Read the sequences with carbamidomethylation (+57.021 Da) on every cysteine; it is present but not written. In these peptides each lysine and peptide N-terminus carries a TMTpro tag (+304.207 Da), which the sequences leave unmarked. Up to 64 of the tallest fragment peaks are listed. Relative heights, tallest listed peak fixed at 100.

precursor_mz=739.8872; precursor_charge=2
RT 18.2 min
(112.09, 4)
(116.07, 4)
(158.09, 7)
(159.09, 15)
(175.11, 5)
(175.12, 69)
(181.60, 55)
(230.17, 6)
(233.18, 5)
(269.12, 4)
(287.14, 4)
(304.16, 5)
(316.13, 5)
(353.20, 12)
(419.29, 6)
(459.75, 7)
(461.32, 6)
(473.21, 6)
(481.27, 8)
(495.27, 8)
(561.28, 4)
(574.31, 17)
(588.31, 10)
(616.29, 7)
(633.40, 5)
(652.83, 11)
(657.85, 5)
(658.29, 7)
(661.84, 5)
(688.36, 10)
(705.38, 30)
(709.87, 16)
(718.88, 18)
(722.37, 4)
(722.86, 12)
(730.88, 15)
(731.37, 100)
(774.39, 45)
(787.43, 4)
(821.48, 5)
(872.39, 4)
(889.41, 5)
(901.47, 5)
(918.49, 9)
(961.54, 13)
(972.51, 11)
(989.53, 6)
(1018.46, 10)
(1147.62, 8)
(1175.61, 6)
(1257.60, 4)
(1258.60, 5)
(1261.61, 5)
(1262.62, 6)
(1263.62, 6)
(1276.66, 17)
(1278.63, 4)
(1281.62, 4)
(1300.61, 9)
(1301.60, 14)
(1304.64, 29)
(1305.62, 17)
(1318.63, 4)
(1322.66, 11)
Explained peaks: imm R-NH3 (112.09), y1-NH3 (158.09), imm W (159.09), y1 (175.12), y2-NH3 (287.14), y2 (304.16), int. WE (316.13), b5^2 (459.75), b1 (461.32), y3-NH3 (473.21), b6^2 (495.27), y4 (561.28), b7^2 (588.31), b8^2 (652.83), y5-NH3 (658.29), b3-NH3 (688.36), b3 (705.38), p-H2O^2 (730.88), p-NH3^2 (731.37), y6 (774.39), b4-NH3 (787.43), y7-NH3 (872.39), y7 (889.41), b5-NH3 (901.47), b5 (918.49), a6 (961.54), b6-NH3 (972.51), b6 (989.53), y8 (1018.46), a7 (1147.62), b7 (1175.61)
Best candidate: REDVNAWER
Confidence in the match: secure
Modifications: only the fixed ones | Bonds covered: 7 of 8 | Source protein: Alpha-aminoadipic semialdehyde synthase, mitochondrial (Aass, Q99K67) | Position in protein: 30-38 | Neutral mass: 1477.760 Da | Order taken from the database: V4-N5

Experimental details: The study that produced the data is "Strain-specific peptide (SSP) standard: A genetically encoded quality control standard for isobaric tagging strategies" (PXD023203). Origin (species): Mus musculus. A TMTpro 16-plex reference sample built from liver proteomes of eight genetically divergent mouse strains serves as a standard to measure reporter-ion interference, using peptides carrying strain-specific missense variants. The same mixed standard was injected in triplicate with three acquisition methods (high-resolution MS2, SPS-MS3, real-time-search MS3), each with and without FAIMS ion mobility. The sample: material: liver; mixed channels: liver from 8 mouse strains (129S1/SvImJ, A/J, C57BL/6J, CAST/EiJ, NOD/ShiLtJ, NZO/HlLtJ, PWK/PhJ, WSB/EiJ). Proteolytic enzyme: trypsin. Data were collected with HCD fragmentation on Orbitrap Eclipse.